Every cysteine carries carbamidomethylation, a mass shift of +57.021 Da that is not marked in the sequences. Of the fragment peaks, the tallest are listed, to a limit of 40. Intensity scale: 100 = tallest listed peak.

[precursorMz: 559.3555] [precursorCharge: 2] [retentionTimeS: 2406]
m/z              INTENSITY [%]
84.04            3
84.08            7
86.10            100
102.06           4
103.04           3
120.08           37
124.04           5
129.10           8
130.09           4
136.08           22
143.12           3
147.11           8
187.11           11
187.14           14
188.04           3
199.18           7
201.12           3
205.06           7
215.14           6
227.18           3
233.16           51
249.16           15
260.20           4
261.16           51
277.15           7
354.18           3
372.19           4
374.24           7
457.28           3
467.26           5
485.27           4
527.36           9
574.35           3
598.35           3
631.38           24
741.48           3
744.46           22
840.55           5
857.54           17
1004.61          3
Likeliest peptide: IFIIGGGSLLK
Chance of being right: 99%
Other possibilities: none
Chemical formula: C54H92N12O13; Precursor mass error: +5.2 ppm; Matched intensity: 72%; Bond coverage: 7 of 10; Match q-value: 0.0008; From protein: Type IV pilus assembly protein PilM (Cthe_0184, A3DBU6); Residues: 310-320; Species: Acetivibrio thermocellus; Neutral mass: 1116.696 Da; Order not shown by the fragments: G6-L9
Peaks accounted for: imm K-NH3 84.08, imm L/I 86.10, imm F 120.08, y1-H2O 129.10, y1-NH3 130.09, y1 147.11, internal-II-CO 199.18, internal-SL 201.12, internal-II 227.18, a2 233.16, y2 260.20, b2 261.16, b3 374.24, y6 574.35, y7 631.38, y8 744.46, y9 857.54, y10 1004.61

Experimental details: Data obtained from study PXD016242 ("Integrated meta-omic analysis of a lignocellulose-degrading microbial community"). Recorded for this sample: organism: SEM1b microbial consortium (Ruminiclostridium thermocellum, Coprothermobacter proteolyticus, Methanothermobacter thermautotrophicus and others); material: cells from culture; medium: spruce cellulose medium; time: 13 h. The peptides result from digestion with trypsin. The instrument in this experiment was Q Exactive; ions were fragmented by HCD.